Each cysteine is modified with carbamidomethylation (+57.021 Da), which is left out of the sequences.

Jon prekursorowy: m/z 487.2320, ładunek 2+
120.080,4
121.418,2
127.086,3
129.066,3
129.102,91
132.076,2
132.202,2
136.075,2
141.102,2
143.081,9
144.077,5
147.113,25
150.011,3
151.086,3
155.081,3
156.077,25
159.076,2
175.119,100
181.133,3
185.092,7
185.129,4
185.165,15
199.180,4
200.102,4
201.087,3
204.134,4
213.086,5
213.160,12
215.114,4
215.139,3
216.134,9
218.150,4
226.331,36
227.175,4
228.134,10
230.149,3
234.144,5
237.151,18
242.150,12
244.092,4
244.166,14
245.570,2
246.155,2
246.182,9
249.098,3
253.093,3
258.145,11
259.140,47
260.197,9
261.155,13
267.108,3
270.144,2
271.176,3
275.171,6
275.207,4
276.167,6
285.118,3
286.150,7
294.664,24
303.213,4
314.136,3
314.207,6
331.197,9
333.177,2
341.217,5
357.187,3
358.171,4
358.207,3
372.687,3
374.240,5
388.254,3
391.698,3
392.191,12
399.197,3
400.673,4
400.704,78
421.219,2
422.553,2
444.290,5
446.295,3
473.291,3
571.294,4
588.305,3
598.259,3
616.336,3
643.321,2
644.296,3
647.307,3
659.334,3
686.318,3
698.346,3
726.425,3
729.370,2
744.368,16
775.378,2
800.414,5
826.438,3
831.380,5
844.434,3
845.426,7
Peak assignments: y1 at 147.113; y2 at 244.166; y5 at 588.305; y6 at 659.334; y8 at 831.380; b2 at 143.081; b3 at 200.102; y1-H2O at 129.102
Candidate: AAGDASQEPK
Conf.: very likely
Mass error: -1.8 ppm
Explained intensity: 18%
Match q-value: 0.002
Precursor neutral mass: 972.449 Da

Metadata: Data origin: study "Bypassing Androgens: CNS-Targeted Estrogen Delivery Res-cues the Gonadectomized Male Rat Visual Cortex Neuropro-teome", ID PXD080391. Sample origin: Rattus norvegicus. Proteins were subjected to digestion with trypsin. These spectra were measured on Orbitrap Exploris 480.